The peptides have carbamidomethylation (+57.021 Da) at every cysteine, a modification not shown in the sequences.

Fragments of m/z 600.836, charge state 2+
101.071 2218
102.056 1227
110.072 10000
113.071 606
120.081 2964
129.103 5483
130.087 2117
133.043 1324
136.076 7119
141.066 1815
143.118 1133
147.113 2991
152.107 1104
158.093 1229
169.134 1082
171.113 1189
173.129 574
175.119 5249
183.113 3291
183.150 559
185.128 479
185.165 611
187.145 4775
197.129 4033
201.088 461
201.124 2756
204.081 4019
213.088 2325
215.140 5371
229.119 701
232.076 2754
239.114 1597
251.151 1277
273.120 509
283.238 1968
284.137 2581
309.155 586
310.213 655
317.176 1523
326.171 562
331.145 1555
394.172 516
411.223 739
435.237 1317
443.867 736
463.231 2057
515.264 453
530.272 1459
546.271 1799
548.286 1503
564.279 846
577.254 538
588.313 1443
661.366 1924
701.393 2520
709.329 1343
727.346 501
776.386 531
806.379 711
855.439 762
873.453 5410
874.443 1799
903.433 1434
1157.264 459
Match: LTIPDIHTYK
Certainty: 0.99
Not ruled out: nothing close
Modifications: none
Elemental formula: C56H89N13O16
Matched intensity: 47%
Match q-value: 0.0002
Order taken from the database: L1-T2, T8-Y9
Peak assignments:
mz,ion
110.07,H immonium
129.10,y1-H2O
130.09,y1-NH3
136.08,Y immonium
147.11,y1
187.15,a2
197.13,b2-H2O
215.14,b2
310.21,b3-H2O
326.17,internal IPD
411.22,y3
463.23,internal PDIH
515.26,internal IHTY
530.27,y4-H2O
548.29,y4
564.28,internal PDIHT
661.37,y5
727.35,internal PDIHTY
776.39,y6
855.44,y7-H2O
873.45,y7

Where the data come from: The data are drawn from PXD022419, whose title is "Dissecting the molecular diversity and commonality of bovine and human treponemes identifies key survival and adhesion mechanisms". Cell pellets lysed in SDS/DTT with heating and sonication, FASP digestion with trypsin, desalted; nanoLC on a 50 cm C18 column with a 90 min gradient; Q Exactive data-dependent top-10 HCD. Experimental condition: material: cell pellet. Peptides were generated by digestion with trypsin. The mass spectrometer was Q Exactive.